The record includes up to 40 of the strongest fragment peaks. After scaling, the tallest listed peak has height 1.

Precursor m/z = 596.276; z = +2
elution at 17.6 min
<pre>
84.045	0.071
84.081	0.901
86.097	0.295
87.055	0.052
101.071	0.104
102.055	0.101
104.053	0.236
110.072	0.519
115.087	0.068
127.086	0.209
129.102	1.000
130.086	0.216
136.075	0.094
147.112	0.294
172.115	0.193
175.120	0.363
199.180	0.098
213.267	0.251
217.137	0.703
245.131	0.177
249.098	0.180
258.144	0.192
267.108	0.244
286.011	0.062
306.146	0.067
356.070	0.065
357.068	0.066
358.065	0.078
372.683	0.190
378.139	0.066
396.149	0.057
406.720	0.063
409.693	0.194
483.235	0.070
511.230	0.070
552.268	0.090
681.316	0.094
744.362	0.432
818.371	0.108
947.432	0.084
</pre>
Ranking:
* MLEHEYNQK - secure
Modified residues: none
Formula: C51H78N14O17S
Theoretical neutral mass: 1190.5390 Da
Explained intensity: 69%
Backbone bonds with an ion: 5 of 8
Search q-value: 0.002
Protein's organism: Dreissena polymorpha
Precursor neutral mass: 1190.537 Da
Residues the ladder does not order: M1-L2, Y6-Q8
Peak assignments:
mz,ion
147.112,y_1+ +K
552.268,y_4+ +YNQ
681.316,y_5+ +E
818.371,y_6+ +H
409.693,y_6++
947.432,y_7+ +E
245.131,b_2+ +ML
511.230,b_4+ +EH
129.102,y_1-H2O+
130.086,y_1-NH3+
258.144,y_2-NH3+
217.137,a_2+
483.235,a_4+
378.139,internal-EHE-H2O
396.149,internal-EHE
84.045,immonium E-H2O
84.081,immonium K-NH3
86.097,immonium L/I
87.055,immonium N
101.071,immonium Q
102.055,immonium E
104.053,immonium M
110.072,immonium H
136.075,immonium Y

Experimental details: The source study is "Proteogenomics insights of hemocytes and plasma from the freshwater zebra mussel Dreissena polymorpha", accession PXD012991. Sample species: Dreissena polymorpha. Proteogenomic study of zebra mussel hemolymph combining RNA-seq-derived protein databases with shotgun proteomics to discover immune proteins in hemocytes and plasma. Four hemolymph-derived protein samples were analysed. The proteins were cleaved with trypsin. Tandem mass spectra were obtained on Q Exactive.